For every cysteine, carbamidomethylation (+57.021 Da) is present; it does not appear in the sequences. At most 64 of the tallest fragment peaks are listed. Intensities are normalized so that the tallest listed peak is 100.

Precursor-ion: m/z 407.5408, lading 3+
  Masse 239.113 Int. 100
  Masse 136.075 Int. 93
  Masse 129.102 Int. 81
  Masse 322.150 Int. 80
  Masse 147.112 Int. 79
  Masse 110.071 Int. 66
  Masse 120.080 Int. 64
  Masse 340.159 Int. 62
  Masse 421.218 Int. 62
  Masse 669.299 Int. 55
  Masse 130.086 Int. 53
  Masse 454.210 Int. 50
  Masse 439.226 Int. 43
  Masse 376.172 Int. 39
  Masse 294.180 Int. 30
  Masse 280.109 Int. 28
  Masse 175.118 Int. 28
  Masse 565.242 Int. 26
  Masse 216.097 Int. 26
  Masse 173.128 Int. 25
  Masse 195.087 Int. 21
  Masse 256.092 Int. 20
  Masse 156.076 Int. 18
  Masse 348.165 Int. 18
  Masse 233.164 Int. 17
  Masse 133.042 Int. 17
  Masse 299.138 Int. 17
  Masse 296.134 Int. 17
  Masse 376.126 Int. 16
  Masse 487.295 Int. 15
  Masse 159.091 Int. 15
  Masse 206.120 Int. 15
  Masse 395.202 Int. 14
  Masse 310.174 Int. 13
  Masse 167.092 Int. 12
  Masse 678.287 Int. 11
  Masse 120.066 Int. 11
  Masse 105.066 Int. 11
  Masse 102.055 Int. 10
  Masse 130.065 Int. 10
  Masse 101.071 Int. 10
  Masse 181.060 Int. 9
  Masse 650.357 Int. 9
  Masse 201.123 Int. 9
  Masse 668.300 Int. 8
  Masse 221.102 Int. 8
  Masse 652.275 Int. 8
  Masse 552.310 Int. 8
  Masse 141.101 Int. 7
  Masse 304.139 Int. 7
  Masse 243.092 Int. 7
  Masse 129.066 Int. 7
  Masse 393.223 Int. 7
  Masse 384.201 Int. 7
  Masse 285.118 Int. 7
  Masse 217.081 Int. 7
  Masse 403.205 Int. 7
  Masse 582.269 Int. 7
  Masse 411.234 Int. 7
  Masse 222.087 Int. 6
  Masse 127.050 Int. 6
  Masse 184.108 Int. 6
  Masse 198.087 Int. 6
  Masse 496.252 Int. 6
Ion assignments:
y1: 147.11
y2: 294.18
y3: 454.21
y4: 582.27
y5: 669.30
b2: 239.11
b3: 340.16
b4: 439.23
b5: 552.31
b7^2: 384.20
y1-18: 129.10
y1-17: 130.09
y4-17: 565.24
y5-17: 652.28
b2-18: 221.10
b3-18: 322.15
b4-18: 421.22
a4: 411.23
int(TV-28): 173.13
int(SQ-18): 198.09
int(TV): 201.12
int(SQ): 216.10
int(SQC): 376.13
Imm-Q: 101.07
Imm-H: 110.07
Imm-F: 120.08
Imm-C(cam): 133.04
Top hit: THTVISQCFK (confidence 99%)
Mods: only the fixed ones
Formula: C53H85N15O16S
Calculated monoisotopic mass: 1219.6019 Da
Precursor mass error: -1.1 ppm
Bonds covered: 8 of 9
Order taken from the database: T1-H2

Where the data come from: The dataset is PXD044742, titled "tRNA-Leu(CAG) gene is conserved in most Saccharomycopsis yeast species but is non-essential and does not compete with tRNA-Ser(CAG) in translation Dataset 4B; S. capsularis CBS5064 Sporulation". The sample material stems from Saccharomycopsis capsularis. Sample conditions: strain: CBS 5064; material: cells; treatment: sporulation conditions; medium: YM agar; time: 24 days at 25 °C. Protease: trypsin. MS/MS acquired on Q Exactive. Charge deconvolution was applied to those fragments whose charge was readable.